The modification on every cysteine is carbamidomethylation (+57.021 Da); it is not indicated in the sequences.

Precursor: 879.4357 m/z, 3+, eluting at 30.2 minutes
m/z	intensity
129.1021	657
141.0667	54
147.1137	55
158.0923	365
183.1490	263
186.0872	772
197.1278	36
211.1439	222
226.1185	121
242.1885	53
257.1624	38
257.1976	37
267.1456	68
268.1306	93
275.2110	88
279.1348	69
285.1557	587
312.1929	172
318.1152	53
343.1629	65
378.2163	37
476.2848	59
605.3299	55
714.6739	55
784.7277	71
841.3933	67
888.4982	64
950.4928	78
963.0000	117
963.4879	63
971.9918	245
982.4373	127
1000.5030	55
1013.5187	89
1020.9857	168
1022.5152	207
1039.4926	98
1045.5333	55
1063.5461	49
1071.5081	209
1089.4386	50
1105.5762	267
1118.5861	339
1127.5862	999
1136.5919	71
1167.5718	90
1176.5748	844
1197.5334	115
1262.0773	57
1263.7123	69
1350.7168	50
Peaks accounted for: y1 +K = 147.1137; y2 +K = 275.2110; y4 +NS = 476.2848; y5 +E = 605.3299; y9 = 1089.4386; y17^2 = 1020.9857; y18^2 +T = 1071.5081; y20^2 +PI = 1176.5748; b2 +NA = 186.0872; b3 +V = 285.1557; y1-H2O = 129.1021; y2-H2O = 257.1976; y17-H3PO4^2 = 971.9918; y18-H3PO4^2 = 1022.5152; y20-H3PO4^2 = 1127.5862; y20-H2O^2 = 1167.5718; b3-H2O = 267.1456; b3-NH3 = 268.1306; a2 = 158.0923; a3 = 257.1624; int. PI-CO = 183.1490; int. VP = 197.1278; int. PI = 211.1439; int. PIT = 312.1929
ID: NAVPITPTLNREQLSTS(ph)EENSKK - 30% / NAVPITPTLNREQLS(ph)TSEENSKK - 30% / NAVPITPTLNREQLST(ph)SEENSKK - 20%
These differ only in where the modification sits.
Protein: Alpha-S2-casein (CSN1S2, P02663) | Species: Bos taurus

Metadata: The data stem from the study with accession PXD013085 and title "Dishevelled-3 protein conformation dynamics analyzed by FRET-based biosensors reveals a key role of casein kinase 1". Sample from Homo sapiens. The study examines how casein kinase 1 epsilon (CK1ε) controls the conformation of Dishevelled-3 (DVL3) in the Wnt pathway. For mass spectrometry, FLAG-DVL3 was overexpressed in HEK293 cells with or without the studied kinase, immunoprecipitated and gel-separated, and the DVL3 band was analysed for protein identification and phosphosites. Proteins were cut into peptides with trypsin. Frag. method: HCD.